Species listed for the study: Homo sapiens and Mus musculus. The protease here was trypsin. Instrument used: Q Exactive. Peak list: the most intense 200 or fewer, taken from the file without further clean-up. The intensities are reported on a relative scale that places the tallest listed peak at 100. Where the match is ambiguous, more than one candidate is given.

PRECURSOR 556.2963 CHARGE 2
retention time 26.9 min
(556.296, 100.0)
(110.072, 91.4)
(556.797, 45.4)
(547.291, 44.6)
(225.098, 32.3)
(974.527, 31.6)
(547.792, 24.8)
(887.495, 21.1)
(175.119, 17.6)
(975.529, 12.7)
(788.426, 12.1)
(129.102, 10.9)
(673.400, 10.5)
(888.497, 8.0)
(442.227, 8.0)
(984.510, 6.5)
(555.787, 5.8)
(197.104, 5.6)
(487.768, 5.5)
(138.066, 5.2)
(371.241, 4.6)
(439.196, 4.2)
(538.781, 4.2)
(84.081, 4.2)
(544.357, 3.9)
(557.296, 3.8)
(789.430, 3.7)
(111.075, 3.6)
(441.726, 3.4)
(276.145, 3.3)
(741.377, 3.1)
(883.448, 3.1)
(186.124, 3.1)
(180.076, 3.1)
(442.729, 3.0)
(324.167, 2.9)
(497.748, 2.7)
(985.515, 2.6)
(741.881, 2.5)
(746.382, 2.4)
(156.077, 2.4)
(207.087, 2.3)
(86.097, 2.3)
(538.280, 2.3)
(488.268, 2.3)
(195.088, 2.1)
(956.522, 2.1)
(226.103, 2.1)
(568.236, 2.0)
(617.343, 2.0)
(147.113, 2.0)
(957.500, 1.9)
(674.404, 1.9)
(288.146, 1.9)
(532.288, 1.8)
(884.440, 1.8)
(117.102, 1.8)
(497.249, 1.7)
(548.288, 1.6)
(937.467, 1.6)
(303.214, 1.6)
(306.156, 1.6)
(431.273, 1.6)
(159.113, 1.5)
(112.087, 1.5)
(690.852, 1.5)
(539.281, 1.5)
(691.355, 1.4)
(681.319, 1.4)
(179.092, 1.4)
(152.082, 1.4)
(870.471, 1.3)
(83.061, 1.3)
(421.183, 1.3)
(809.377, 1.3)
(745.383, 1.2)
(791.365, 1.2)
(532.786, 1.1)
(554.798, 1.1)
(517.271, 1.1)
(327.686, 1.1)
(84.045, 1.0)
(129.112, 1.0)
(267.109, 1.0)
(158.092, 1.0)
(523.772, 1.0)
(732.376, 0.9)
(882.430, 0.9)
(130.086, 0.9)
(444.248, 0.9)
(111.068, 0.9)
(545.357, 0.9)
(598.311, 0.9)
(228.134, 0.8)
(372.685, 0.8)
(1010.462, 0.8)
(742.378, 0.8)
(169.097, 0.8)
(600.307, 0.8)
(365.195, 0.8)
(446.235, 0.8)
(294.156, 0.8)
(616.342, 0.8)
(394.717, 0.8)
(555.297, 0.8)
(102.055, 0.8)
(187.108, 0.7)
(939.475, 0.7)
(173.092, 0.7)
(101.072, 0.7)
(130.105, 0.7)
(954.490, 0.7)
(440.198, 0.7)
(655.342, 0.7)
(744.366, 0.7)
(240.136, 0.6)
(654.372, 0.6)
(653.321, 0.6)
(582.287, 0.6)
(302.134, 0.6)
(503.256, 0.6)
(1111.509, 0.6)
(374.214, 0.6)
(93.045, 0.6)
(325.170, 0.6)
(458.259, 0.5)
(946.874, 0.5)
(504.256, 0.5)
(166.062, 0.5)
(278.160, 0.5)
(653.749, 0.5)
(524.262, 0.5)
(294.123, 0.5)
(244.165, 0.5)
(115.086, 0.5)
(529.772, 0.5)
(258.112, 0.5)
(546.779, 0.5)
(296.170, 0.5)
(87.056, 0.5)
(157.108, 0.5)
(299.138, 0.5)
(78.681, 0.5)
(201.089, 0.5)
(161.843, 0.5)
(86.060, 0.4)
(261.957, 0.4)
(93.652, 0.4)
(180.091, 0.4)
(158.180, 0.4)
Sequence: HSVDELQKR (99%)
Chemical formula: C46H78N16O16
Calculated mass: 1110.5782 Da
Explained intensity: 78%
Bonds covered: 8 of 8
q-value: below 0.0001
Precursor neutral mass: 1110.578 Da
Residues the ladder does not order: none
Marked peaks:
m/z 84.045: immonium E-H2O
m/z 84.081: immonium K-NH3
m/z 86.097: immonium L/I
m/z 101.072: immonium Q
m/z 102.055: immonium E
m/z 110.072: immonium H
m/z 111.075: immonium H M+1
m/z 112.087: immonium R-NH3
m/z 157.108: y1-H2O
m/z 158.092: y1-NH3
m/z 159.113: int(SV-CO)
m/z 169.097: int(SV-H2O)
m/z 175.119: y1
m/z 187.108: int(SV)
m/z 197.104: a2
m/z 207.087: b2-H2O
m/z 225.098: b2
m/z 226.103: b2 M+1
m/z 296.170: a3
m/z 302.134: int(SVD)
m/z 303.214: y2
m/z 306.156: b3-H2O
m/z 324.167: b3
m/z 325.170: b3 M+1
m/z 394.717: y6 2+
m/z 421.183: b4-H2O
m/z 431.273: y3
m/z 439.196: b4
m/z 440.198: b4 M+1
m/z 444.248: y7 2+
m/z 487.768: y8 2+
m/z 488.268: y8 2+ M+1
m/z 544.357: y4
m/z 545.357: y4 M+1
m/z 547.291: prec-H2O 2+
m/z 547.792: prec-H2O 2+ M+1
m/z 556.296: prec 2+
m/z 556.797: prec 2+ M+1
m/z 557.296: prec 2+ M+2
m/z 568.236: b5
m/z 653.321: a6
m/z 673.400: y5
m/z 674.404: y5 M+1
m/z 681.319: b6
m/z 788.426: y6
m/z 789.430: y6 M+1
m/z 791.365: b7-H2O
m/z 809.377: b7
m/z 870.471: y7-NH3
m/z 887.495: y7
m/z 888.497: y7 M+1
m/z 937.467: b8
m/z 956.522: y8-H2O
m/z 957.500: y8-NH3
m/z 974.527: y8
m/z 975.529: y8 M+1